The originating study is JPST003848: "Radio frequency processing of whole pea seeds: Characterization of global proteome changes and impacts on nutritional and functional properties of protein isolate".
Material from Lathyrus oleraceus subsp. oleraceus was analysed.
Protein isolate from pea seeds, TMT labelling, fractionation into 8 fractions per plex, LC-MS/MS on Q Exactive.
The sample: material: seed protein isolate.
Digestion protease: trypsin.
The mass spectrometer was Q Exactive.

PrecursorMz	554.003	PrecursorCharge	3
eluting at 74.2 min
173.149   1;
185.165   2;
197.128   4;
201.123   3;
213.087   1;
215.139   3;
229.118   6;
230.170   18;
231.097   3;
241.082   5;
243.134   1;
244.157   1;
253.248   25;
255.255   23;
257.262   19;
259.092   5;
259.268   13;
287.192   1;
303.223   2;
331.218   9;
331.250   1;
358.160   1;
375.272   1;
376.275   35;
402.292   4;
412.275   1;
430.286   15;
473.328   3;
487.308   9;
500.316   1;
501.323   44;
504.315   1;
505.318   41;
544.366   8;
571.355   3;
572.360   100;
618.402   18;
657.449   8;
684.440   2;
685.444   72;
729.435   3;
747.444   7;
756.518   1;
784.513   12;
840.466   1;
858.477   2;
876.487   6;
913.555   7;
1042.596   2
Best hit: (+229.16)-TVAALVEELEK(+229.16)
Reliability: very high, 99%
Chemical formula: C69[13C]8H132N14[15N]2O23
Calculated monoisotopic mass: 1658.9860 Da
Intensity explained: 82%
Bonds covered: 10 of 10
Neutral mass: 1658.987 Da
Residues the ladder does not order: none
Peak annotations: 572.36 is b4+, 685.44 is b5+, 501.32 is b3+, 505.32 is y2+, 376.28 is y1+, 230.17 is tag ion, 618.40 is y3+, 430.29 is b2+, 784.51 is b6+, 331.22 is b1+, 487.31 is y2-H2O+, 657.45 is a5+, 544.37 is a4+, 747.44 is y4+, 913.56 is b7+, 876.49 is y5+, 229.12 is internal-VE, 259.09 is internal-EE, 241.08 is internal-EE-H2O, 402.29 is a2+, 473.33 is a3+, 729.44 is y4-H2O+, 231.10 is internal-EE-CO, 201.12 is internal-VE-CO, 215.14 is internal-EL-CO, 858.48 is y5-H2O+, 303.22 is a1+, 1042.60 is b8+, 244.16 is y2-H2O++, 412.28 is b2-H2O+, 243.13 is internal-EL, 358.16 is internal-VEE, 756.52 is a6+